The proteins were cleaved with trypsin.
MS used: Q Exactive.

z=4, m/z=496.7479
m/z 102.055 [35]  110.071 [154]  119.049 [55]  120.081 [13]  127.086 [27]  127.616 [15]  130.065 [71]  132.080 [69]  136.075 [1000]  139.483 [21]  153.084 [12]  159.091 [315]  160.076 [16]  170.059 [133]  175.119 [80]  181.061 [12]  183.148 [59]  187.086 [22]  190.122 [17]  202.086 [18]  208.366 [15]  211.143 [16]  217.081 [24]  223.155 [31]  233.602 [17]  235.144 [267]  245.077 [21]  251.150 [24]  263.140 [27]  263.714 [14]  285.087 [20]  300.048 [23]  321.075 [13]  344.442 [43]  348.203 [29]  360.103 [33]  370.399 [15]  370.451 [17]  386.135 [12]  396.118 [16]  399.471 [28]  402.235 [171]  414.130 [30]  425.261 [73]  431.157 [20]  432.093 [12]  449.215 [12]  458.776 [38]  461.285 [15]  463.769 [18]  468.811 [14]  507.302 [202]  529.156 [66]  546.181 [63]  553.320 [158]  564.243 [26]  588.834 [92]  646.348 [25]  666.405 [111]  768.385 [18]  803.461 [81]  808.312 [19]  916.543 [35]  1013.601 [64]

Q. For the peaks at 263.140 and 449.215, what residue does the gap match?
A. With a residue mass of 186.079, tryptophan (W) matches the gap of 186.075.

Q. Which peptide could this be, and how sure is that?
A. YVWDEDYPLHIQHIR
P(correct): 99%

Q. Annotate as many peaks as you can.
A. 175.119: y1, 425.261: y3, 553.320: y4, 666.405: y5, 803.461: y6, 402.235: y6(2+), 916.543: y7, 458.776: y7(2+), 1013.601: y8, 507.302: y8(2+), 588.834: y9(2+), 646.348: y10(2+), 768.385: y12(2+), 263.140: b2, 449.215: b3, 564.243: b4, 808.312: b6, 235.144: a2, 183.148: int(PL-CO), 211.143: int(PL), 217.081: int(DE-CO), 223.155: int(LH-CO), 245.077: int(DE), 251.150: int(LH), 348.203: int(PLH), 360.103: int(DED), 431.157: int(WDE), 461.285: int(PLHI), 546.181: int(WDED), 102.055: imm. E, 110.071: imm. H, 136.075: imm. Y, 159.091: imm. W

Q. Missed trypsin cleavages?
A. No missed sites.

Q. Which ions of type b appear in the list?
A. b2, b3, b4 and b6.

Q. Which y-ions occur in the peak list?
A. y1, y3, y4, y5, y6, y7, y8, y9, y10 and y12.

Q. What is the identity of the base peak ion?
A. The signal at m/z 136.075 is annotated imm. Y: the immonium ion of tyrosine.